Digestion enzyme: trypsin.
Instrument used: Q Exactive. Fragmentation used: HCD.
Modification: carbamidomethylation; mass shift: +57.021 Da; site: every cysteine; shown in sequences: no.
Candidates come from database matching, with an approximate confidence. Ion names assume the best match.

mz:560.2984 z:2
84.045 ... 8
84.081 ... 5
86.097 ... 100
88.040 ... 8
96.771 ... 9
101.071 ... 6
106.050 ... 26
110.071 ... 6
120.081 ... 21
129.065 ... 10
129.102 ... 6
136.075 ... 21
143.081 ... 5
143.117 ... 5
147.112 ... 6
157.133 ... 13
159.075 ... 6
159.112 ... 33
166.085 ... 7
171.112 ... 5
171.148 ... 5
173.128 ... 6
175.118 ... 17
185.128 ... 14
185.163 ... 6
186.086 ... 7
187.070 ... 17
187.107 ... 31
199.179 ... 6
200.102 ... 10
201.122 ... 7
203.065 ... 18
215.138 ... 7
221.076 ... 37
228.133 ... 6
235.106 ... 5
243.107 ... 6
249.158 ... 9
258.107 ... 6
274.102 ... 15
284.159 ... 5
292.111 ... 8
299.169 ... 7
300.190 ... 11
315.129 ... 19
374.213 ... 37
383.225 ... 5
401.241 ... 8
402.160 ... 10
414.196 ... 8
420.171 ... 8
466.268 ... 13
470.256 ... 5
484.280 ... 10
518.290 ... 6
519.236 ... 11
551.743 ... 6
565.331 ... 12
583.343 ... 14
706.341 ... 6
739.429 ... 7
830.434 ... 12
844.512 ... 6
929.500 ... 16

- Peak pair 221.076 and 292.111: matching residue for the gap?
  For a gap of 71.035, the match is alanine (A), with residue mass 71.037.

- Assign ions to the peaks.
  y1+ = 106.050 | y2+ = 221.076 | y3+ = 292.111 | y5+ = 420.171 | y6+ = 519.236 | b2+ = 187.107 | b3+ = 300.190 | b4+ = 401.241 | y1-H2O+ = 88.040 | y2-H2O+ = 203.065 | y3-H2O+ = 274.102 | y5-H2O+ = 402.160 | b4-H2O+ = 383.225 | b5-H2O+ = 484.280 | b6-H2O+ = 583.343 | b8-H2O+ = 739.429 | a2+ = 159.112 | int(GA-CO) = 101.071 | int(GA) = 129.065 | int(AA) = 143.081 | int(AD-CO) = 159.075 | int(TV-CO) = 173.128 | int(AD) = 187.070 | int(GAA) = 200.102 | int(TV) = 201.122 | int(IT) = 215.138 | int(VGA) = 228.133 | int(AAD) = 258.107 | int(VGAA) = 299.169 | int(GAAD) = 315.129 | Imm-L/I = 86.097

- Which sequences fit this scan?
  SVITTVVGAADS
Conf.: very high, 99%
Lower-ranked matches: none found

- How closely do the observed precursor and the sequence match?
  Taking 560.2982 as the calculated m/z, the error equals +0.3 ppm.

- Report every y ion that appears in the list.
  y1, y2, y3, y5 and y6.